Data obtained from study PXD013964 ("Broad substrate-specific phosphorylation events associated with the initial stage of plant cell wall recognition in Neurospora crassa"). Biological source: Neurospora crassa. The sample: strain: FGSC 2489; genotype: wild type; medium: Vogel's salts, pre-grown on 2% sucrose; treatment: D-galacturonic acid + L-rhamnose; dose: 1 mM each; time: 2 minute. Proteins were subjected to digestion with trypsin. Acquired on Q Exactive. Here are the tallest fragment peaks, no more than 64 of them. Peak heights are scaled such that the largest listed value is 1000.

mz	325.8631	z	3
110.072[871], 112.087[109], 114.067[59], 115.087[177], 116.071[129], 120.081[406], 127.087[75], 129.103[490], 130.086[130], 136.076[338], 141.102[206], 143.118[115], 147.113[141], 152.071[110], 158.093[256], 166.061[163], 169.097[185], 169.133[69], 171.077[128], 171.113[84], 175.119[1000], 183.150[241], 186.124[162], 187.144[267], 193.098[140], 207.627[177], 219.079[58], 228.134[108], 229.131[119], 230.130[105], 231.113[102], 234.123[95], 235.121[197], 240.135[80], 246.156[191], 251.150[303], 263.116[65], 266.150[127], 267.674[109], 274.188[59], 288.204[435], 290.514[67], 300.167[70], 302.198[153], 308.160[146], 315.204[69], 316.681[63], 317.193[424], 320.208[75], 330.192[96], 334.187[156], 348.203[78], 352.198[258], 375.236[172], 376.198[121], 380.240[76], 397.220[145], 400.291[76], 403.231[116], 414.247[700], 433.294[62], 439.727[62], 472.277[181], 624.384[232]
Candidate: TIHPLPAAR
Confidence: 99%
PTMs: none
Molecular formula: C44H74N14O11
Mass error: +1.4 ppm
Intensity explained: 50%
Cleavages seen: 5 of 8
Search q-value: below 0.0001
From protein: Nucleoporin Pom152 (NCU10747, A7UWA2)
Residues: 1162-1170
Residues the ladder does not order: T1-H3, P4-L5
Assigned peaks: {"110.072": "imm(H)", "112.087": "imm(R-NH3)", "141.102": "int(PA-CO)", "158.093": "y1-NH3", "169.097": "int(PA)", "175.119": "y1", "187.144": "a2", "207.627": "y4++", "229.131": "y2-NH3", "235.121": "int(HP)", "240.135": "int(PAA)", "246.156": "y2", "251.150": "int(IH)", "300.167": "y3-NH3", "317.193": "y3", "334.187": "b3-H2O", "348.203": "int(IHP)", "352.198": "b3", "397.220": "y4-NH3", "414.247": "y4", "624.384": "y6"}